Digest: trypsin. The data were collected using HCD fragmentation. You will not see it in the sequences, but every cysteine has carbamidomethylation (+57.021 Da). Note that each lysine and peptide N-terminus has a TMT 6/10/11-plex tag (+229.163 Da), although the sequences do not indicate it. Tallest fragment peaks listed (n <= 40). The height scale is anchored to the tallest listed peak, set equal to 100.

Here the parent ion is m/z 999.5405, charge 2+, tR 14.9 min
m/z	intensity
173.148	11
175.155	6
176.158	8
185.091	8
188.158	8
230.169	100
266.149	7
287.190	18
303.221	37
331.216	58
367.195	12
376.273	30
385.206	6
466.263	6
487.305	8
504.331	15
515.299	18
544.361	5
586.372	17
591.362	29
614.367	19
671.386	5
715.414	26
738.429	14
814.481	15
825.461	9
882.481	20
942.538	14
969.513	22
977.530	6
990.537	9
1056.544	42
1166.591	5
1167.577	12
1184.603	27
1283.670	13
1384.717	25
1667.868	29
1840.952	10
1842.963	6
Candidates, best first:
1. TPSVTVQSSGSFSQK [very high]
Precursor mass error: -8.5 ppm
Matched intensity: 85%
Cleavages seen: 13 of 14
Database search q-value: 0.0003
Explained peaks: 185.091 int. PS, 230.169 whole tag, 303.221 a1, 331.216 b1, 376.273 y1, 385.206 int. PSVT, 487.305 a3, 504.331 y2, 515.299 b3, 586.372 a4, 591.362 y3, 614.367 b4, 715.414 b5, 738.429 y4, 814.481 b6, 825.461 y5, 882.481 y6, 942.538 b7, 969.513 y7, 990.537 precursor-H2O 2+, 1056.544 y8, 1166.591 y9-H2O, 1167.577 y9-NH3, 1184.603 y9, 1283.670 y10, 1384.717 y11, 1667.868 y14